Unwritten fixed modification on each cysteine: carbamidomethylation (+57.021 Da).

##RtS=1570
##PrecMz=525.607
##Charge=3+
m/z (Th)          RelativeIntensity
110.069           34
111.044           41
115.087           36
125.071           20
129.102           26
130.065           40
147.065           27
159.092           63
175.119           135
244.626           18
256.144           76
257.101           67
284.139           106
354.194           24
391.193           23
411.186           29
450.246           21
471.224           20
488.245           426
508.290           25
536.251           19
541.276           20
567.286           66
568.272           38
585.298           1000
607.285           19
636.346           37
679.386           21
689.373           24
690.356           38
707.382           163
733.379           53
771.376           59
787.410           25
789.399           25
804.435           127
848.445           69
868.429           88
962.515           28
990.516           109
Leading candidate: KEHLQAPWPPTDR (confidence 99%)
Modifications: none
Elemental formula: C71H107N21O20
Theoretical neutral mass: 1573.8001 Da
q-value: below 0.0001
Protein match: DUF676 domain-containing protein (SMACR_07853, A0A8S8ZFI6)
Position in protein: 75-87
Order not fixed by the main ion series: K1-L4, T11-D12
Peak identities:
m/z 110.069: imm. H
m/z 159.092: imm. W
m/z 175.119: y1
m/z 244.626: y4 2+
m/z 256.144: internal-PW-CO
m/z 284.139: internal-PW
m/z 354.194: b6 2+
m/z 391.193: y3
m/z 411.186: internal-PPTD
m/z 450.246: internal-HLQA
m/z 471.224: y4-NH3
m/z 488.245: y4
m/z 508.290: b4
m/z 567.286: y5-H2O
m/z 568.272: y5-NH3
m/z 585.298: y5
m/z 636.346: b5
m/z 679.386: a6
m/z 689.373: b6-H2O
m/z 690.356: b6-NH3
m/z 707.382: b6
m/z 771.376: y6
m/z 787.410: b7-NH3
m/z 804.435: b7
m/z 868.429: y7
m/z 962.515: a8
m/z 990.516: b8

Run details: In terms of species, the sample is from Sordaria macrospora. Sample details: strain: R19027 (wild type); genotype: wild type; genome: PRJNA391581; material: mycelium; time: 7 days; medium: BMM liquid medium; method: trypsin digestion, pH 8. The peptides result from digestion with trypsin.